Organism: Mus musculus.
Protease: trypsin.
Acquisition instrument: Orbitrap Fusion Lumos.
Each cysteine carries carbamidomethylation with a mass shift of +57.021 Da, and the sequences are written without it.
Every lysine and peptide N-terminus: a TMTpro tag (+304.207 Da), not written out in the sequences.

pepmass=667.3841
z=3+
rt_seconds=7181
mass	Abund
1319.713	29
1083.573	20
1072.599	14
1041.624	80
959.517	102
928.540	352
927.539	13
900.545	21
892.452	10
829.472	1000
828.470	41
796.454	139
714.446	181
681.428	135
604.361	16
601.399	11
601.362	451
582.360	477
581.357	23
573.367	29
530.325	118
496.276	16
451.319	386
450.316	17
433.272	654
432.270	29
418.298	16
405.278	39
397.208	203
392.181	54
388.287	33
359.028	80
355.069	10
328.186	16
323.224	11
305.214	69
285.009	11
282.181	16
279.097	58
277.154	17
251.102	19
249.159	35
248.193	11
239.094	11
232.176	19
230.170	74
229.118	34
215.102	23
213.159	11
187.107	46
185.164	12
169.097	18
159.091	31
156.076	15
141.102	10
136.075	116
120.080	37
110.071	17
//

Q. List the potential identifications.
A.
* QPALDVLYDVMK: 99%

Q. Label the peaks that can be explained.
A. 829.472: b_5, 433.272: b_1, 582.360: y_2, 601.362: b_3, 451.319: y_1, 928.540: b_6, 397.208: internal PALD, 714.446: b_4, 796.454: y_4, 681.428: y_3, 530.325: b_2, 136.075: imm Y, 959.517: y_5, 1041.624: b_7, 305.214: tag ion, 279.097: internal YD, 392.181: internal LYD, 187.107: internal DV-CO, 405.278: a_1, 249.159: internal LY-CO, 229.118: internal LD, 573.367: a_3, 1319.713: b_9, 215.102: internal DV, 900.545: a_6, 251.102: internal YD-CO, 169.097: internal PA, 277.154: internal LY, 328.186: internal LDV, 282.181: internal PAL, 496.276: internal PALDV, 1072.599: y_6, 185.164: internal VL-CO, 213.159: internal VL, 141.102: internal PA-CO

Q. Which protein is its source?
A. Eukaryotic translation initiation factor 3 subunit A (Eif3a, P23116), residues 25 to 36.

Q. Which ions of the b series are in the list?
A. b1, b2, b3, b4, b5, b6, b7 and b9.

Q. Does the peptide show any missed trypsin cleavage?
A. Missed sites: 0.